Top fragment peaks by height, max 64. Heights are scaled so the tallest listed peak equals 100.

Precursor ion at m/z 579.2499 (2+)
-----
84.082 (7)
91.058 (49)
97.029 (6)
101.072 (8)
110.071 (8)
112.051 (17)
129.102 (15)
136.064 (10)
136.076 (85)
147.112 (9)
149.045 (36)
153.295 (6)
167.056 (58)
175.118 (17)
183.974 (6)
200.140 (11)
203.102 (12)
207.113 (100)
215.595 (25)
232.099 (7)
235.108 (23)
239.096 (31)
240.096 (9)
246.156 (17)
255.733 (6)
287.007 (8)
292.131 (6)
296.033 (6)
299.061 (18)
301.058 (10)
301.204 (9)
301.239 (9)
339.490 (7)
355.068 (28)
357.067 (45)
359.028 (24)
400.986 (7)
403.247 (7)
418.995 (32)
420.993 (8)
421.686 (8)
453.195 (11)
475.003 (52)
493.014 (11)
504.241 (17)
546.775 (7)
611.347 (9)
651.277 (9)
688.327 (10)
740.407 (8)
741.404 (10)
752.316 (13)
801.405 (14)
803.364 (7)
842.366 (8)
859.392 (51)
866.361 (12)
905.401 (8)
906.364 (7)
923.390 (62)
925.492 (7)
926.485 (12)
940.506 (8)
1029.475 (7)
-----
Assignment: AYGNTM[+15.9949]EEAR - firm
Modifications: oxidation on M6; Formula: C46H72N14O19S; Precursor error: +2.9 ppm; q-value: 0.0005; Source protein: Peptidase family M49 (PBR_0117, D8DXT4); Protein's organism: Segatella baroniae; Observed mass: 1156.485 Da; Order not fixed by the main ion series: A1-Y2
Peak annotations:
mz,ion
175.118,y1
246.156,y2
504.241,y4
651.277,y5
752.316,y6
866.361,y7
923.390,y8
235.108,b2
292.131,b3
688.327,y6-CH4SO
859.392,y8-CH4SO
906.364,y8-NH3
453.195,y8-H2O²⁺
207.113,a2
136.076,immonium Y

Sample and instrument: Sample source (organism): Segatella baroniae B14. The proteins underwent trypsin digestion. The measurements used Q Exactive HF as the mass spectrometer and HCD for fragmentation.